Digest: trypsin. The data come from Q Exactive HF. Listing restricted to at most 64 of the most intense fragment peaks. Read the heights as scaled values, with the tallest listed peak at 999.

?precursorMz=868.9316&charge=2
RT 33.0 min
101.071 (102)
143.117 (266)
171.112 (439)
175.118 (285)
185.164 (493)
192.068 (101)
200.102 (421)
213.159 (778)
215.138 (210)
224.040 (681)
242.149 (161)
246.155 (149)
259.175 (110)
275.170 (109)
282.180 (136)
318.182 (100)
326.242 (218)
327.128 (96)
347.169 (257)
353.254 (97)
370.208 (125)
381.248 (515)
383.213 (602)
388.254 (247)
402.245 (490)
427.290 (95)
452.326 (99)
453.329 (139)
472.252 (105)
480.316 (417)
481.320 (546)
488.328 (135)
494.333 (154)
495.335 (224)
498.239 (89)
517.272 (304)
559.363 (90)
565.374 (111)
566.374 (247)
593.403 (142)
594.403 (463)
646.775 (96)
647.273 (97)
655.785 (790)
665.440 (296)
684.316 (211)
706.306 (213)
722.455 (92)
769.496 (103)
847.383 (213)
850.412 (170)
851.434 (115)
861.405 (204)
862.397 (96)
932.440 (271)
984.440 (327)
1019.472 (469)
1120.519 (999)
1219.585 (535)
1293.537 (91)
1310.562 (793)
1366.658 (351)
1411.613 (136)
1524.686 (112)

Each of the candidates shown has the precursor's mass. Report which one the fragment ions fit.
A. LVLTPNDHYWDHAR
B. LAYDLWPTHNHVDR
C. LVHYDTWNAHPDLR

The answer is A. Totals of matched b and y ions: 15 for A, 1 for B and 3 for C.

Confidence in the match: very high
Peak identities:
1310.562,y10
655.785,y10++
213.159,b2
383.213,y3
185.164,a2
984.440,y7
175.118,y1
326.242,b3
706.306,y11++
847.383,y6
684.316,y5
246.155,y2
1411.613,y11
1524.686,y12
647.273,y10-NH3++
327.128,int PND
646.775,y10-H2O++
427.290,b4
1293.537,y10-NH3
498.239,y4